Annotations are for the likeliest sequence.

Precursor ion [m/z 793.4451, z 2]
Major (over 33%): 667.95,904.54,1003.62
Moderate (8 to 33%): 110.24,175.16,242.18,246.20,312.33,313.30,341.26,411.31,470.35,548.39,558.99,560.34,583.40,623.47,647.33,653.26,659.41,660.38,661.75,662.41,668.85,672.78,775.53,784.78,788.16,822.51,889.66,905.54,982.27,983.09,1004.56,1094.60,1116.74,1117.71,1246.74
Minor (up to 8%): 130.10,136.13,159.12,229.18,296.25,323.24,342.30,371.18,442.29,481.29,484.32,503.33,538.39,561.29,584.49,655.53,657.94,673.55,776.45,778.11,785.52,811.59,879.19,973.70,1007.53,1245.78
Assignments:
1003.62 → y8
904.54 → y7
662.41 → y5
242.18 → b3
1116.74 → y9
1004.56 → y8 iso1
775.53 → y6
905.54 → y7 iso1
558.99 → y9^2
175.16 → y1
470.35 → b5
583.40 → b6
312.33 → y2
1117.71 → y9 iso1
341.26 → b4
784.78 → precursor-18^2
623.47 → y10^2
411.31 → y3
1246.74 → a12
548.39 → y4
110.24 → immonium H
323.24 → b4-18
1245.78 → y10
776.45 → y6 iso1
811.59 → b8
584.49 → b6 iso1
442.29 → a5
Ranked matches:
#1 AGLVELVEINHVHR (confident)
Modifications: none
Elemental formula: C70H116N22O20
Precursor mass error: +1.3 ppm
Bond coverage: 11 of 13
Precursor neutral mass: 1584.876 Da
Order not fixed by the main ion series: A1-L3

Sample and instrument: Cleavage enzyme: trypsin. Run on Orbitrap Fusion, fragmented with HCD. Fragment m/z values are accurate only to about 0.5.